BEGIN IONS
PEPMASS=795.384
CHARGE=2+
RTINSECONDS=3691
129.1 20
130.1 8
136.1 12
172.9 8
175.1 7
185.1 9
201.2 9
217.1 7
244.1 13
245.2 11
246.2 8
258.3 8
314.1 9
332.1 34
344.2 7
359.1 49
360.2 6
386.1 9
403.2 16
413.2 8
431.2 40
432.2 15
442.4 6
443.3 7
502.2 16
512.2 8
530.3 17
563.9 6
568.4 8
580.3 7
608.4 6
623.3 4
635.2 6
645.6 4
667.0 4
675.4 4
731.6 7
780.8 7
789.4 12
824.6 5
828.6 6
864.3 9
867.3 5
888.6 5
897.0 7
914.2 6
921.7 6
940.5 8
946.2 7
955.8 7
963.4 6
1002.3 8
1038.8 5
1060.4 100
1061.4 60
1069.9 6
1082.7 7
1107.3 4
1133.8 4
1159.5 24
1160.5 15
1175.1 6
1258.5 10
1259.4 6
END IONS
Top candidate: SPFVVPVTEGCDPSR 99%
Mods: none
Elemental formula: C69H108N18O23S
Monoisotopic mass: 1588.7555 Da
Share of listed intensity explained: 62%
Residues the ladder does not order: S1-P2, T8-D12, P13-S14
Peak labels: y1 (175.1), b2 (185.1), y2-H2O (244.1), b3-H2O (314.1), b3 (332.1), y3 (359.1), y3 isotope (360.2), a4 (403.2), b4-H2O (413.2), b4 (431.2), b4 isotope (432.2), a5 (502.2), b5-H2O (512.2), b5 (530.3), y11++ (580.3), y8 (864.3), y9 (963.4), y10 (1060.4), y10 isotope (1061.4), y11 (1159.5), y11 isotope (1160.5), y12 (1258.5), y12 isotope (1259.4)

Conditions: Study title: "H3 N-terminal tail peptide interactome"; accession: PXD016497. Source species: Xenopus laevis. The digestion used trypsin. Peptides were fragmented with HCD and the spectra were recorded on Orbitrap Fusion. Fragments were measured at unit resolution, so match them within 0.5 m/z.